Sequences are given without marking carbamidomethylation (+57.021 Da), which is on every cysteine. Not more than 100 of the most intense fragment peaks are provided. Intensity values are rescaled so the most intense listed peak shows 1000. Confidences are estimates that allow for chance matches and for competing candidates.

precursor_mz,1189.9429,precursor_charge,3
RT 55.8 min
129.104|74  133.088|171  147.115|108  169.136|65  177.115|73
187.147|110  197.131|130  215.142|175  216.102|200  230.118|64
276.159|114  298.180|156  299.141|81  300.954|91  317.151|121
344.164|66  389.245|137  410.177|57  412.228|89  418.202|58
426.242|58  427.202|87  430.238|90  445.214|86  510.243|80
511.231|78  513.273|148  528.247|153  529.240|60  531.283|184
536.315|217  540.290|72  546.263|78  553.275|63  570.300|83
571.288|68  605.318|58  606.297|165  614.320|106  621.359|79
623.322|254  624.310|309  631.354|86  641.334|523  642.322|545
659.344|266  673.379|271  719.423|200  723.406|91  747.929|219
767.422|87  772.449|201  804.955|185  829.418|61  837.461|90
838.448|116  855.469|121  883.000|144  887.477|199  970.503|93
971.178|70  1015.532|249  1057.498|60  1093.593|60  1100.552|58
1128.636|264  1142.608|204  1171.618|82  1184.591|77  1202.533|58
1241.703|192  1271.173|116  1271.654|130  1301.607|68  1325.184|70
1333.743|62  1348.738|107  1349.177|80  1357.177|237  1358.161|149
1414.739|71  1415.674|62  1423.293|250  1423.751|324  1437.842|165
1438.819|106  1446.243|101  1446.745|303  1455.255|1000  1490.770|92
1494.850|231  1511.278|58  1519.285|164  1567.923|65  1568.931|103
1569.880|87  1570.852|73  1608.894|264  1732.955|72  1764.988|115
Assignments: 147.115: y1 | 276.159: y2 | 389.245: y3 | 536.315: y4 | 673.379: y5 | 772.449: y6 | 887.477: y7 | 1015.532: y8 | 1128.636: y9 | 1241.703: y10 | 621.359: y10^2+ | 1437.842: y12 | 719.423: y12^2+ | 1494.850: y13 | 747.929: y13^2+ | 1608.894: y14 | 804.955: y14^2+ | 1764.988: y16 | 883.000: y16^2+ | 1271.173: y23^2+ | 1357.177: y25^2+ | 1455.255: y27^2+ | 1490.770: y28^2+ | 1519.285: y29^2+ | 215.142: b2 | 430.238: b4 | 531.283: b5 | 659.344: b7 | 855.469: b9 | 129.104: y1-H2O | 1325.184: y25-CH4SO^2+ | 1446.243: y27-H2O^2+ | 1446.745: y27-NH3^2+ | 197.131: b2-H2O | 298.180: b3-H2O | 412.228: b4-H2O | 513.273: b5-H2O | 570.300: b6-H2O | 571.288: b6-NH3 | 641.334: b7-H2O | 642.322: b7-NH3 | 837.461: b9-H2O | 838.448: b9-NH3 | 187.147: a2 | 631.354: a7 | 216.102: int(TN) | 230.118: int(TGA) | 299.141: int(TTN-H2O) | 317.151: int(TTN) | 344.164: int(QNT) | 418.202: int(TTNT)
Call: LTTNTGAPVGDNQNTM[+15.9949]TAGVNGPVLLQDVHFIEK
Estimated probability: 99%
Modifications: oxidation on M16 | Monoisotopic mass: 3566.7675 Da | Error: +11.0 ppm | Intensity explained: 65% | Bonds covered: 21 of 33 | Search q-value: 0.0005 | Measured neutral mass: 3566.807 Da | Residues the ladder does not order: L1-T2, T3-N4, P8-V9, G10-D11, N12-A18, G19-V20, P23-V24

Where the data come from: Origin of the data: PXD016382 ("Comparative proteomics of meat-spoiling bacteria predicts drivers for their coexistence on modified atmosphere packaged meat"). Recorded for this sample: material: bacterial cells; medium: meat simulation medium; time: exponential growth phase. The enzyme used for digestion was trypsin. Acquisition: HCD on Q Exactive HF-X.